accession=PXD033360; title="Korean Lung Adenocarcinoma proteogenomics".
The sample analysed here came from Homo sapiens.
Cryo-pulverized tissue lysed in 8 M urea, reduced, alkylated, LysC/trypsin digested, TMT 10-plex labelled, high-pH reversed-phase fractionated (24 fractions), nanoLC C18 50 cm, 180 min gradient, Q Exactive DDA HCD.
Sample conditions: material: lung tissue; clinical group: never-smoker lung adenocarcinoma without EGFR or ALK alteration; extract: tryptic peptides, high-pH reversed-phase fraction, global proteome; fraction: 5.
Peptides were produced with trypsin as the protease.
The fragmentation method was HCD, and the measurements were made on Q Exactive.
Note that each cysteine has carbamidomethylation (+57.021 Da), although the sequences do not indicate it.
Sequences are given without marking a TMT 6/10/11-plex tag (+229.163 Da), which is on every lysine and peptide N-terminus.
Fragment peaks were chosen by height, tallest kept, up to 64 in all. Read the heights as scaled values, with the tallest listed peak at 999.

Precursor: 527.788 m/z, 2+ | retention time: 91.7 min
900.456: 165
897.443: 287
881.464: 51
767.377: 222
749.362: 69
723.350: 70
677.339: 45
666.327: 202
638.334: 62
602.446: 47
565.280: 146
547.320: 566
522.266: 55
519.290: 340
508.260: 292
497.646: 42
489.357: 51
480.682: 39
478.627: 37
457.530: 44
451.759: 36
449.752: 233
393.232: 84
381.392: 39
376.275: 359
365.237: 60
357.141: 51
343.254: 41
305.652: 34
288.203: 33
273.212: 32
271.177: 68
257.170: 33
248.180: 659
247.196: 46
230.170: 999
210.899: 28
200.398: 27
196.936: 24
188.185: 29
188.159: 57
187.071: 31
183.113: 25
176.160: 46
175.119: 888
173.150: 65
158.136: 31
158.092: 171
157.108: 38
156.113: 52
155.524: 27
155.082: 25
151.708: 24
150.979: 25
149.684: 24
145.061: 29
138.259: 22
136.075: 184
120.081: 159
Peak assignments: 175.119 = y1+ +R | 288.203 = y2+ +L | 547.320 = y5+ +GTT | 393.232 = b1+ +Y | 508.260 = b2+ +D | 565.280 = b3+ +G | 666.327 = b4+ +T | 767.377 = b5+ +T | 157.108 = y1-H2O+ | 158.092 = y1-NH3+ | 271.177 = y2-NH3+ | 749.362 = b5-H2O+ | 365.237 = a1+ | 638.334 = a4+ | 136.075 = imm. Y | 230.170 = whole tag
Matches:
1. YDGTTLR [very strong, 98%]
PTMs: only the fixed ones | Matched intensity: 53% | Backbone bonds with an ion: 6 of 6 | Organism: Homo sapiens | Precursor neutral mass: 1053.561 Da | Order not fixed by the main ion series: none